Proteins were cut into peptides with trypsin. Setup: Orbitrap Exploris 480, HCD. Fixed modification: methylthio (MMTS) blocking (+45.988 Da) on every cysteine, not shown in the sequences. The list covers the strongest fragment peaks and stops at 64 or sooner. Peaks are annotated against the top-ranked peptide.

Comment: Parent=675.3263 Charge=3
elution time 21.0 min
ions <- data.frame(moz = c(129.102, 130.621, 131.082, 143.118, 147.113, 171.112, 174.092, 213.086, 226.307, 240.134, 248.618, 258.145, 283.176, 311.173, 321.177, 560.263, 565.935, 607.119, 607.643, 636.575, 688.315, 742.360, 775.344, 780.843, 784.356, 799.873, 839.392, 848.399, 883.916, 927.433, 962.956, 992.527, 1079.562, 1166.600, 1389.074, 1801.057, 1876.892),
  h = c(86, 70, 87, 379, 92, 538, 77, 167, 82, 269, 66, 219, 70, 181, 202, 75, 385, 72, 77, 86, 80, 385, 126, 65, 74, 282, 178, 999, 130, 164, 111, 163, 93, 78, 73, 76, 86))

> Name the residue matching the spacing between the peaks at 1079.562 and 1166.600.
It works out to 87.038, which fits serine (S) (residue mass 87.032).

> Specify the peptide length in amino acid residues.
Residue count: 20.

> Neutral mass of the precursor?
In daltons, 2022.957, from (m/z − 1.00728) × 3.

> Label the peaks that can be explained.
147.11: y1 +K
321.18: y3 +SS
992.53: y9
1079.56: y10 +S
1166.60: y11 +S
742.36: y14^2 +STE
799.87: y15^2 +D
848.40: y16^2 +P
883.92: y17^2 +A
927.43: y18^2 +S
962.96: y19^2 +A
171.11: b2 +VA
258.15: b3 +S
129.10: y1-18
839.39: y16-18^2
240.13: b3-18
311.17: b4-18
143.12: a2
213.09: internal-PD

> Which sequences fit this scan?
1. VASAPDSTESSPRPSPHSSK (very strong)